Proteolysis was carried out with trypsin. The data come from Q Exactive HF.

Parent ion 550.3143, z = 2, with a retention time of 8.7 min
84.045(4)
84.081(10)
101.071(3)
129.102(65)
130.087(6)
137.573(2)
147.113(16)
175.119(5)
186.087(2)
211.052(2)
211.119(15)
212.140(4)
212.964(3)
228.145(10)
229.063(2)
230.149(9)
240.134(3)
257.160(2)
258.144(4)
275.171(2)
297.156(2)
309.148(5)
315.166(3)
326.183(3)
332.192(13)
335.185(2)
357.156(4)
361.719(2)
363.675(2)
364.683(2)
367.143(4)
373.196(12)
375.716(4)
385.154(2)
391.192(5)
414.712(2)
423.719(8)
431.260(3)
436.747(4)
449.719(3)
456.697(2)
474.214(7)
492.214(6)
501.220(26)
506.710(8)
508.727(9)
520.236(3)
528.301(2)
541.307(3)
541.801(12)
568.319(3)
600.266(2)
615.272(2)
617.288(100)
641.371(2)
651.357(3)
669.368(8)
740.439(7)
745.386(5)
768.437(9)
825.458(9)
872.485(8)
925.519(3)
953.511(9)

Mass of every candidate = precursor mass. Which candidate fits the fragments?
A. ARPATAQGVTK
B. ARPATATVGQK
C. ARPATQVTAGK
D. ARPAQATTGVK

B
Per candidate, the matched b and y ions number 6 for A, 13 for B, 7 for C and 5 for D.

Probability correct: 99%
Peak labels: y1 = 147.113, y2 = 275.171, y3 = 332.192, y4 = 431.260, y9 = 872.485, y9^2+ = 436.747, b2 = 228.145, b6 = 568.319, b7 = 669.368, b7^2+ = 335.185, b8 = 768.437, b9 = 825.458, b10 = 953.511, y1-18 = 129.102, y1-17 = 130.087, y2-18 = 257.160, y2-17 = 258.144, y3-17 = 315.166, b2-17 = 211.119, b7-18 = 651.357, b7-18^2+ = 326.183, b8-18^2+ = 375.716, a7 = 641.371, a8 = 740.439, a10 = 925.519, precursor-18^2+ = 541.307, precursor-17^2+ = 541.801, imm(Q-17) = 84.045, imm(K-17) = 84.081, imm(Q) = 101.071